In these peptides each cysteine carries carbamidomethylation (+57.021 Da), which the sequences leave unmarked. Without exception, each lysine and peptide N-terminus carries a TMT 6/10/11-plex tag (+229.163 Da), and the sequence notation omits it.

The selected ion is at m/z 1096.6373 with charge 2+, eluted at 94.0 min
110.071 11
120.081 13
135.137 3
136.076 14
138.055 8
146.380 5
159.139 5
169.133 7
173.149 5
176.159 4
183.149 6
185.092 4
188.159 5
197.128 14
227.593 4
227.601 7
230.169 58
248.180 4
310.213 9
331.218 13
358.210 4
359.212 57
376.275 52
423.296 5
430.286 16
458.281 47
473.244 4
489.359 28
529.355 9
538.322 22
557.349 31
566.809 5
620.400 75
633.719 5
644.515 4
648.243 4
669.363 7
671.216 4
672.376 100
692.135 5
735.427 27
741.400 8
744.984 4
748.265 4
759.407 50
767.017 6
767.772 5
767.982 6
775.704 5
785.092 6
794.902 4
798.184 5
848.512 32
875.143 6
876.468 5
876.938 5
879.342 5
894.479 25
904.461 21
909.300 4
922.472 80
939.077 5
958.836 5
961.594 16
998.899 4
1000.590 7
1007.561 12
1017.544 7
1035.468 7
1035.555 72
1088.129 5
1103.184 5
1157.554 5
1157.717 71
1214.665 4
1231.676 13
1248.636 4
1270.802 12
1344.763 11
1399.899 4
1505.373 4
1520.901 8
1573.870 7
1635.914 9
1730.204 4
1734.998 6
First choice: EVVDSYLPVILDMIK
Est. probability: 99%
Mods: only the fixed ones | Chemical formula: C96[13C]8H172N18[15N]2O28S | Precursor error: +0.9 ppm | Explained intensity: 81% | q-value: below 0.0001 | Protein match: Prosaposin (Psap, Q61207) | Residues the ladder does not order: P8-V9
Peak identities: 136.076 (Y immonium), 169.133 (internal PV-CO), 197.128 (internal PV), 230.169 (whole tag), 310.213 (internal LPV), 331.218 (a1), 359.212 (b1), 376.275 (y1), 423.296 (internal LPVI), 430.286 (a2), 458.281 (b2), 473.244 (internal ILDM), 489.359 (y2), 529.355 (a3), 538.322 (internal PVILD), 557.349 (b3), 620.400 (y3), 669.363 (internal PVILDM), 672.376 (b4), 735.427 (y4), 741.400 (b5-H2O), 759.407 (b5), 848.512 (y5), 894.479 (a6), 904.461 (b6-H2O), 922.472 (b6), 961.594 (y6), 1007.561 (a7), 1017.544 (b7-H2O), 1035.555 (b7), 1088.129 (parent-NH3(2+)), 1157.717 (y8), 1231.676 (b9), 1270.802 (y9), 1344.763 (b10), 1520.901 (y11), 1635.914 (y12), 1734.998 (y13)

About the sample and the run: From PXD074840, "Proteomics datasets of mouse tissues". The sample material stems from Mus musculus. Sample conditions: strain: C57BL/6N; sex: male and female mixed in TMT set. Digested with trypsin. Spectra were acquired by HCD fragmentation; the instrument was Orbitrap Exploris 240.